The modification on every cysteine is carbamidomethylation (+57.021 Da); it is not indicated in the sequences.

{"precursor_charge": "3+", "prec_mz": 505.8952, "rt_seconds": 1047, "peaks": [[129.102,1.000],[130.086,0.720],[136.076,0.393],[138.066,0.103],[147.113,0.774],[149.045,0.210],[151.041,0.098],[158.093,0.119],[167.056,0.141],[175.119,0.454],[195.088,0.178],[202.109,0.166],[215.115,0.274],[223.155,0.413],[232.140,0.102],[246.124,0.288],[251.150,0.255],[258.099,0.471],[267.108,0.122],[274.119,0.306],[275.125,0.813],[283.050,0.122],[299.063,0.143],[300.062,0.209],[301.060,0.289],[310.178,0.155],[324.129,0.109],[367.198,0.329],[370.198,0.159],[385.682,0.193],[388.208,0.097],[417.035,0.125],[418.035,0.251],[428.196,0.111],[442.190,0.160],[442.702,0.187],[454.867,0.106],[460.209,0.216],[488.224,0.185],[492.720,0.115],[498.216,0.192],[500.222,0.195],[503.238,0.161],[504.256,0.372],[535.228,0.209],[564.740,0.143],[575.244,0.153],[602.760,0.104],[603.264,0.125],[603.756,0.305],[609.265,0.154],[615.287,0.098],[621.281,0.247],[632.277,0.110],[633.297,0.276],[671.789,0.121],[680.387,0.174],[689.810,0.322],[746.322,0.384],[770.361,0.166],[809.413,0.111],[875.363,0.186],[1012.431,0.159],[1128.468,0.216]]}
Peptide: HHIDENHEHGYK
Est. probability: 99%
Other candidates: none
Modified residues: none | Chemical formula: C65H90N22O21 | Error: -0.9 ppm | Matched intensity: 64% | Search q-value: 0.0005 | Protein match: Cystatin fetuin-A-type domain-containing protein (ahsg1, A0A8P4FWC9) | Precursor neutral mass: 1514.664 Da | Specificity: one end was not made by the enzyme
Fragment ions: y1-H2O 129.102, y1-NH3 130.086, imm. Y 136.076, b2²⁺ 138.066, y1 147.113, internal HG 195.088, internal HI-CO 223.155, internal HI 251.150, internal HE 267.108, b2 275.125, y2 310.178, internal EHG 324.129, y3 367.198, b3-H2O 370.198, y6²⁺ 385.682, b3 388.208, b7²⁺ 442.190, y7²⁺ 442.702, y11³⁺ 460.209, y8-H2O²⁺ 498.216, precursor-NH3³⁺ 500.222, b4 503.238, y4 504.256, y9²⁺ 564.740, b9²⁺ 575.244, b10²⁺ 603.756, y5-H2O 615.287, y10²⁺ 621.281, b5 632.277, y5 633.297, y11²⁺ 689.810, b6 746.322, y6 770.361, b8 1012.431, y9 1128.468

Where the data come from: organism=Dicentrarchus labrax. Conditions of this sample: material: blood serum. Proteolysis: trypsin. Tandem mass spectra were obtained on Orbitrap Exploris 480.